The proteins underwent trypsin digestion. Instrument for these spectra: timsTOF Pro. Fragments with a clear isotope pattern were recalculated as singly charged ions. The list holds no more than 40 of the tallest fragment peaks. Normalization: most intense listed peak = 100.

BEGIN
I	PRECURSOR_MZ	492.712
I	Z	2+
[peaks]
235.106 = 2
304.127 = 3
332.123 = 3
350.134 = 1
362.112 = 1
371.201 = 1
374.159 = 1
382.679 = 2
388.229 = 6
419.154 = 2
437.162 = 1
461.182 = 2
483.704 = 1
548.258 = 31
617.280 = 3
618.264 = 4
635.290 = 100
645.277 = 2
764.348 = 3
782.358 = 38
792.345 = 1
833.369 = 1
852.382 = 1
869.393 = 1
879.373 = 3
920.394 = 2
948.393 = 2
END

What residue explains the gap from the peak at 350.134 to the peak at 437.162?
gap=87.028; residue=serine (S); residue mass=87.032

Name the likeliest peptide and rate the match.
DSFSC[Carbamidomethyl]NVR (confident, 99%)

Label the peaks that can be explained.
y3 +NVR: 388.229
y4 +C[Carbamidomethyl]: 548.258
y5 +S: 635.290
y6 +F: 782.358
y7 +S: 869.393
b3 +DSF: 350.134
b4 +S: 437.162
y3-NH3: 371.201
y5-H2O: 617.280
y5-NH3: 618.264
y6-H2O: 764.348
y6-H2O^2: 382.679
b3-H2O: 332.123
b4-H2O: 419.154
p-H2O^2: 483.704
int. SF: 235.106
int. SC[Carbamidomethyl]N: 362.112
int. SC[Carbamidomethyl]NV: 461.182

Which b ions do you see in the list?
b3 and b4.

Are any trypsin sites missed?
None.

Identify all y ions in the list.
y3, y4, y5, y6 and y7.

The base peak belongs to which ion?
It is y5 at m/z 635.290: the last 5 residues (SCNVR), charge 1+.